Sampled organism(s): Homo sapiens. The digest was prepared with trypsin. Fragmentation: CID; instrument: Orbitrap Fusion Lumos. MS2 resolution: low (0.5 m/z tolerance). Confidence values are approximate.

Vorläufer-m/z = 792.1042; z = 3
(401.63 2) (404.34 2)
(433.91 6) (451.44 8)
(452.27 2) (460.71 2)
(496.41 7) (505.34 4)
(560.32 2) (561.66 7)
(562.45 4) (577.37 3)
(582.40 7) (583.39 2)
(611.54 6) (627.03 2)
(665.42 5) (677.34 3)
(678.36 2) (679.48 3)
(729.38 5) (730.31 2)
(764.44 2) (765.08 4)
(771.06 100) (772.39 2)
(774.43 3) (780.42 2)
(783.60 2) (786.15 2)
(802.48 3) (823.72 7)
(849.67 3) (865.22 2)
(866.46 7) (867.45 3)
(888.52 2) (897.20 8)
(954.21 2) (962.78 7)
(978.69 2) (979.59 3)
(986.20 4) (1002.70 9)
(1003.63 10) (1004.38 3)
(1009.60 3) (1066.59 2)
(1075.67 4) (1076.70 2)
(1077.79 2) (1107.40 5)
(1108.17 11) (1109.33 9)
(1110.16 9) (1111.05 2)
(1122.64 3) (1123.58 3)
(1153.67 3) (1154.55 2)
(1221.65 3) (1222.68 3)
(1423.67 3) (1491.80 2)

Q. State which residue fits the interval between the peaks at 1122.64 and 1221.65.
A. Spacing 99.01 -> valine (V), residue mass 99.07.

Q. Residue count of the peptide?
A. It contains 17 residues.

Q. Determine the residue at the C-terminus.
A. K = lysine.

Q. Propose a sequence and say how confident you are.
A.
  (tmtpro)-VSSVSSSALVSSLHM(ox)MK(tmtpro)	strong, 95%
  (tmtpro)-VSSVSSSALVSSLHMM(ox)K(tmtpro)	very weak, 5%
The fragments leave the site open.

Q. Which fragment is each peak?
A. 897.20 [b15^2+], 451.44 [y1], 866.46 [y4], 582.40 [y2], 611.54 [b10^2+], 729.38 [y3], 986.20 [y16^2+], 505.34 [b8^2+], 867.45 [y4 M+1], 1153.67 [y7], 1122.64 [b9], 1009.60 [b8], 1221.65 [b10], 677.34 [b4], 1123.58 [b9 M+1], 979.59 [y5], 1222.68 [b10 M+1], 583.39 [y2 M+1], 404.34 [b1], 1066.59 [y6], 1154.55 [y7 M+1], 764.44 [b5], 730.31 [y3 M+1], 678.36 [b4 M+1], 452.27 [y1 M+1]

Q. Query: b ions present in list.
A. b1, b4, b5, b8, b9, b10 and b15.

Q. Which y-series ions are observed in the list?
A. y1, y2, y3, y4, y5, y6, y7 and y16.

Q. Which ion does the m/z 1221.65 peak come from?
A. The signal at m/z 1221.65 is annotated b10: the first 10 residues (VSSVSSSALV), charge 1+.